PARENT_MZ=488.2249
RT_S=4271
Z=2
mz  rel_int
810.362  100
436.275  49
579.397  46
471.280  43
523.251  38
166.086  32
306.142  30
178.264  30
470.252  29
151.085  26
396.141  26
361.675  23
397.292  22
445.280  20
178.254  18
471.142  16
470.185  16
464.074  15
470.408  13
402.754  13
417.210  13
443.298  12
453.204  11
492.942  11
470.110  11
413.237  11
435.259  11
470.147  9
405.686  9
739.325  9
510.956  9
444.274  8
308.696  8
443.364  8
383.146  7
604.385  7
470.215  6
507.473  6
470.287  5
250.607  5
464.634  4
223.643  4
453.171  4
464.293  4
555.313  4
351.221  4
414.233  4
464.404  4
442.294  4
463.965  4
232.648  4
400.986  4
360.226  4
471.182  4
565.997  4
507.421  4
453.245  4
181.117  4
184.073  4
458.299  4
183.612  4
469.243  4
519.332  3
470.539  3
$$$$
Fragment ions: 166.09 y1 | 523.25 b5 | 739.33 b7 | 810.36 b8
First choice: (pyro)-QPTNVSEAF
Certainty: good
Also possible: none
Monoisotopic mass: 974.4345 Da; Precursor error: +0.7 ppm; Intensity explained: 20%; From protein: Zinc finger and BTB domain-containing protein 34 (ZBTB34, Q8NCN2); Protein positions: 291-299; Measured neutral mass: 974.435 Da

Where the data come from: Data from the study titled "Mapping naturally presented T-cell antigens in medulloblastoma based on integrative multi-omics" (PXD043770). Sample origin: Homo sapiens. Recorded for this sample: material: brain tumor tissue; clinical group: medulloblastoma; extract: HLA class I immunoprecipitation (W6/32). These peptides were analyzed without prior protease digestion. Spectra were acquired by CID fragmentation; the instrument was Orbitrap Fusion Lumos.